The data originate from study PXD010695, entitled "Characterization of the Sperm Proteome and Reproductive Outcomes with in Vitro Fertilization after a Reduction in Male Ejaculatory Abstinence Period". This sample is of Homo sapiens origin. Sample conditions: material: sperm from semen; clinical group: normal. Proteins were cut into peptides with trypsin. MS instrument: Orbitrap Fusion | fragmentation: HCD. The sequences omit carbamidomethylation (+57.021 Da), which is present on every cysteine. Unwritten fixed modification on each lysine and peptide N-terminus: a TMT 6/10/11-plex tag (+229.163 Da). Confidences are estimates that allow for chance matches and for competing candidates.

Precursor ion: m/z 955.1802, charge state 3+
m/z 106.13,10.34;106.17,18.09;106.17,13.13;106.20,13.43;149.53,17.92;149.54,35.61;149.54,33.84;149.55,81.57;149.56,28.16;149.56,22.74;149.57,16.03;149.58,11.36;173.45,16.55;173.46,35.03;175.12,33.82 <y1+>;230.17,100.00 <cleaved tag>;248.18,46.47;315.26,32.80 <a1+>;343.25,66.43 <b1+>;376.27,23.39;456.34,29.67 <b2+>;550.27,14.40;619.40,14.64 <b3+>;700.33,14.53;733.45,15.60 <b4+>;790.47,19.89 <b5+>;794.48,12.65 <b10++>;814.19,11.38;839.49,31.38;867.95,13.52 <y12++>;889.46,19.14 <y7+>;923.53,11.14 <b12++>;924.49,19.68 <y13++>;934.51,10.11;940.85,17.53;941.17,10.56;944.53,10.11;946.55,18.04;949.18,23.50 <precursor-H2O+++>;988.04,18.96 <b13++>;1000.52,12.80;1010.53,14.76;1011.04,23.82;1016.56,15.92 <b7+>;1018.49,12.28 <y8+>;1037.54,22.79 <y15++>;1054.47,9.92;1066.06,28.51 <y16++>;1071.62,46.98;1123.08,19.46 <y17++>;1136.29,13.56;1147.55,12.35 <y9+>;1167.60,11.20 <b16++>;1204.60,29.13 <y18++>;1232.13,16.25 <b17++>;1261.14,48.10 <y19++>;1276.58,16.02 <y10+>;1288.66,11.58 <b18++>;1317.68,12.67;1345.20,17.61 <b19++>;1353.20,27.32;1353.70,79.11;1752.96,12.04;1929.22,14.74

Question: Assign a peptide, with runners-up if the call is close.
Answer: ILYNGPEITKEEEACQELLR
Certainty: very strong

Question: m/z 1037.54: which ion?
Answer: m/z 1037.54 is identified as y15++, representing the last 15 residues (PEITKEEEACQELLR), charge 2+.